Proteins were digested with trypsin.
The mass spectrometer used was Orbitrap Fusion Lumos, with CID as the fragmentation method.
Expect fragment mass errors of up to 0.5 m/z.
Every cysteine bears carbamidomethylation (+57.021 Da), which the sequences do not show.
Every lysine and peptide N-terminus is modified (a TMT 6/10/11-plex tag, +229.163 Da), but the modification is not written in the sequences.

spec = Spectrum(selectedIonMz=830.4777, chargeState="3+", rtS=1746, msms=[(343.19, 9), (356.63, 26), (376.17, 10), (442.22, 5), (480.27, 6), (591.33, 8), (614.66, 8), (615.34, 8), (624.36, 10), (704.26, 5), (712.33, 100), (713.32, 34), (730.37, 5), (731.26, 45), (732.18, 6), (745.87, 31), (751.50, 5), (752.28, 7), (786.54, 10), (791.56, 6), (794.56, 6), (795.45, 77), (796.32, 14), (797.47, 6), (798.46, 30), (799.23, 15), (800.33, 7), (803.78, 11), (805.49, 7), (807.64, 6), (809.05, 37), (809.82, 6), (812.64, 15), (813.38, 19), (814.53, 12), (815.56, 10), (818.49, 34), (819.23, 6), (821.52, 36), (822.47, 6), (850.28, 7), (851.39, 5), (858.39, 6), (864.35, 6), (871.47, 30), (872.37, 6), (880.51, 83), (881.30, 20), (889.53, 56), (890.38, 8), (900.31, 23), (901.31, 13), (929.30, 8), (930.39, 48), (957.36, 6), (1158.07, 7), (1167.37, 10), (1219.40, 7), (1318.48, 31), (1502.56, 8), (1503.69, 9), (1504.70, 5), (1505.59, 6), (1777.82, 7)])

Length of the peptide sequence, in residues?
Number of residues: 20.

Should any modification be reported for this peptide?
Modifications to report: none.

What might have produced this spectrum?
LGLHVTPSNVDQVSTPPAAK, very strong, 99%

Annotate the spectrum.
ion	m/z
y5	712.33
b15-H2O++	880.51
b13++	795.45
b15++	889.53
b5-H2O	731.26
y5 isotope	713.32
b12++	745.87
y15++	871.47
y5++	356.63
y7	900.31
y6	813.38
y7 isotope	901.31
y6 isotope	814.53
y1	376.17
b10++	624.36
b13-H2O++	786.54
b1	343.19
y4	615.34
b6	850.28
b15	1777.82
b5-H2O isotope	732.18

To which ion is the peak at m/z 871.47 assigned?
What appears at m/z 871.47 is y15++, namely the last 15 residues (TPSNVDQVSTPPAAK), charge 2+.

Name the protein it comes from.
Bromodomain adjacent to zinc finger domain protein 1A (BAZ1A, Q9NRL2), residues 1533 to 1552.

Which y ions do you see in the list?
y1, y4, y5, y6, y7 and y15.